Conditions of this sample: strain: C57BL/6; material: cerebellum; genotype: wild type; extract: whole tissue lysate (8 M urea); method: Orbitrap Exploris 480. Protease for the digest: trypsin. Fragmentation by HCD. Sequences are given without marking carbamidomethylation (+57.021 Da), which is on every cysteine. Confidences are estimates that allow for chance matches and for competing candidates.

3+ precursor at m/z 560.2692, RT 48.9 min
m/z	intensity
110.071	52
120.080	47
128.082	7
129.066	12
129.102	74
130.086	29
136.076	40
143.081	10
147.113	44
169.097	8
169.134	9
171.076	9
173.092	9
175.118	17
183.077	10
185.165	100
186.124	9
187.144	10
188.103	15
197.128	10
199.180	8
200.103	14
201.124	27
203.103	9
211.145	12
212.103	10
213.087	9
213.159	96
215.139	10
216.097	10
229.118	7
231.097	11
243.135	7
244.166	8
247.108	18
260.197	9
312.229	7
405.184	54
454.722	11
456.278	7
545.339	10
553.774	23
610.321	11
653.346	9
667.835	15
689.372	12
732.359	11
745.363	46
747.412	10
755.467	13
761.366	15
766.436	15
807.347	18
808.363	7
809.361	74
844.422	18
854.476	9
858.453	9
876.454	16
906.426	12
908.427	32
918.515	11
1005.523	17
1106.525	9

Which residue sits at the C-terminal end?
Lysine, symbol K.

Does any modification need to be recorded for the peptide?
Affirmative: oxidation on W9.

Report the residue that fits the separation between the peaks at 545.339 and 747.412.
Observed difference: 202.073. Matching residue: tryptophan (W) with oxidation. Residue mass: 202.074.

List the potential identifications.
NTEDLTEEW(+15.99)LREK
Confidence in the match: good, 90%

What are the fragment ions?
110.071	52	unassigned
120.080	47	unassigned
128.082	7	unassigned
129.066	12	unassigned
129.102	74	y1-H2O
130.086	29	y1-NH3
136.076	40	unassigned
143.081	10	unassigned
147.113	44	y1
169.097	8	unassigned
169.134	9	unassigned
171.076	9	unassigned
173.092	9	unassigned
175.118	17	unassigned
183.077	10	unassigned
185.165	100	unassigned
186.124	9	unassigned
187.144	10	unassigned
188.103	15	a2
197.128	10	unassigned
199.180	8	unassigned
200.103	14	unassigned
201.124	27	unassigned
203.103	9	unassigned
211.145	12	unassigned
212.103	10	unassigned
213.087	9	unassigned
213.159	96	unassigned
215.139	10	unassigned
216.097	10	b2
229.118	7	unassigned
231.097	11	unassigned
243.135	7	unassigned
244.166	8	unassigned
247.108	18	unassigned
260.197	9	unassigned
312.229	7	unassigned
405.184	54	unassigned
454.722	11	unassigned
456.278	7	unassigned
545.339	10	y4
553.774	23	y8²⁺
610.321	11	y9²⁺
653.346	9	unassigned
667.835	15	y10²⁺
689.372	12	unassigned
732.359	11	y11²⁺
745.363	46	unassigned
747.412	10	y5
755.467	13	unassigned
761.366	15	unassigned
766.436	15	unassigned
807.347	18	unassigned
808.363	7	unassigned
809.361	74	unassigned
844.422	18	unassigned
854.476	9	unassigned
858.453	9	y6-H2O
876.454	16	y6
906.426	12	unassigned
908.427	32	unassigned
918.515	11	unassigned
1005.523	17	unassigned
1106.525	9	unassigned

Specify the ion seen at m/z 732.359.
m/z 732.359 represents y11²⁺, namely the last 11 residues (EDLTEEWLREK), charge 2+.

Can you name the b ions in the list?
b2.

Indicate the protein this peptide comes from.
Glia maturation factor beta (GMFB, P60983, Homo sapiens), residues 125 to 137 (shared; other genes: 1).

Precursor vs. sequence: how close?
The theoretical m/z is 560.2688, which gives an error of +0.7 ppm.